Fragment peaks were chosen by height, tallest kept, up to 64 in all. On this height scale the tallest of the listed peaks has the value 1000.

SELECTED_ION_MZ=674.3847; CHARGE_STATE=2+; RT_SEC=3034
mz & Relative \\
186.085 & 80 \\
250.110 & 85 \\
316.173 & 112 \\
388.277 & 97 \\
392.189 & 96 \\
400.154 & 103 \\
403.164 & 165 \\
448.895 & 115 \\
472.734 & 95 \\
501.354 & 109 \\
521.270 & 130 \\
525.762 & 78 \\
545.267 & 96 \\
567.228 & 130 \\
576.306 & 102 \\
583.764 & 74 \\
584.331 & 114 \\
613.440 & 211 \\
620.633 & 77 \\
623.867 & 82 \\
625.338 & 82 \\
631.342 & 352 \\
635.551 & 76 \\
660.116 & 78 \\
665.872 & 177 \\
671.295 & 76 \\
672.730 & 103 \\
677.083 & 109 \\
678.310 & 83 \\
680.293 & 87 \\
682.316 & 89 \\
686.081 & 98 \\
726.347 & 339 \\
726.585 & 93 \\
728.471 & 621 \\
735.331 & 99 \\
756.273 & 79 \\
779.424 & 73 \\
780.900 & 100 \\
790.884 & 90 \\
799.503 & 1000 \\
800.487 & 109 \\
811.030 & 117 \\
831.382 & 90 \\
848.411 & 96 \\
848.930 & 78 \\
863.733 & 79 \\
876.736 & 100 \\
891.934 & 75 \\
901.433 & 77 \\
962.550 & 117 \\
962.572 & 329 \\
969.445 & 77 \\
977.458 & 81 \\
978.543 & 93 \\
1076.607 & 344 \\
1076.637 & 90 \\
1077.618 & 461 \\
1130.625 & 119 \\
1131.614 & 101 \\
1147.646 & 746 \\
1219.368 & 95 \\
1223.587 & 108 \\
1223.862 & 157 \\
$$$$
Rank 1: TVANYADIIVIR
How sure: 0.99
Formula: C61H102N16O18
Theoretical neutral mass: 1346.7558 Da
Intensity explained: 45%
Source protein: Aspartate carbamoyltransferase (pyrB, A0ABY6HQW9)
Residues: 107-118
Species: Candidatus Lokiarchaeum
Stretches of unproven order: I9-R12
Fragment annotation:
613.44,y5
623.87,y11^2
665.87,prec-NH3^2
728.47,y6
735.33,b7
799.50,y7
831.38,b8-NH3
848.41,b8
962.57,y8
1076.61,y9
1077.62,y9+i
1130.63,y10-NH3
1147.65,y10

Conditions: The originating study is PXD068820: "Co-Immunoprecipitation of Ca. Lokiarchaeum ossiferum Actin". The sample material stems from Candidatus Lokiarchaeum ossiferum. Recorded for this sample: material: formaldehyde-crosslinked cell lysate; treatment: anti-Lokiactin antibody pull-down; extract: immunoprecipitation, on-bead digest. The peptides result from digestion with trypsin. Spectrometer: timsTOF HT.